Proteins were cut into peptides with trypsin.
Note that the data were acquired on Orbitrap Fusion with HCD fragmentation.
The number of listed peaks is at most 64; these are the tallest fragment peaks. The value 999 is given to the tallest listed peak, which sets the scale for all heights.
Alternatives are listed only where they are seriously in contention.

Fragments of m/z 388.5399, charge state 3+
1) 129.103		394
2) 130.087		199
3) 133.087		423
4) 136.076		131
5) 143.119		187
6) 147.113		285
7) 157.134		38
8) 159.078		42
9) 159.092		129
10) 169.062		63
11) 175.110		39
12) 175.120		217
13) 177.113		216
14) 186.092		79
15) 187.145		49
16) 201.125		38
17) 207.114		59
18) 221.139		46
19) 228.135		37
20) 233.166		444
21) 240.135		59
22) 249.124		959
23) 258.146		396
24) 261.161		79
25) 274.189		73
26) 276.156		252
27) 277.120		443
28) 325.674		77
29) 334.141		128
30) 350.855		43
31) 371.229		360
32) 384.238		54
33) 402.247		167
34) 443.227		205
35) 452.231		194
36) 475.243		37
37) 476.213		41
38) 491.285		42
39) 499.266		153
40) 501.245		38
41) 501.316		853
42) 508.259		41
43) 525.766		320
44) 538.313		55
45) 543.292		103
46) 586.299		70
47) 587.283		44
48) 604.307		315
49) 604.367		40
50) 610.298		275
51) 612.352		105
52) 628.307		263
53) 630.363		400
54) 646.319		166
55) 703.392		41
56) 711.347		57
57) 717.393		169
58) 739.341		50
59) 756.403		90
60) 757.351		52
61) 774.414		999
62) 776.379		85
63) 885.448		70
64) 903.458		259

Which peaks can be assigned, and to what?
| m/z | ion |
|---|---|
| 129.103 | y1-H2O |
| 130.087 | y1-NH3 |
| 147.113 | y1 |
| 228.135 | int GLG |
| 233.166 | a2 |
| 258.146 | y2-H2O |
| 261.161 | b2 |
| 276.156 | y2 |
| 334.141 | int FEG |
| 384.238 | int GLGR |
| 443.227 | y8-H2O^2 |
| 452.231 | y8^2 |
| 525.766 | y9^2 |
| 586.299 | y5-H2O |
| 587.283 | y5-NH3 |
| 604.307 | y5 |
| 717.393 | y6 |
| 756.403 | b7-NH3 |
| 774.414 | y7 |
| 885.448 | y8-H2O |
| 903.458 | y8 |

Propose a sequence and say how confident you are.
IFEGLGRDEK
Estimated probability: 99%

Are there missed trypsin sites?
The number of missed sites is 1: after R7.

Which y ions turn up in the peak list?
y1, y2, y5, y6, y7, y8 and y9.

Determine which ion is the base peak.
The m/z 774.414 peak is y7, meaning the last 7 residues (GLGRDEK), charge 1+.

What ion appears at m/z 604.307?
m/z: 604.307 | Ion: y5 | Description: the last 5 residues (GRDEK), charge 1+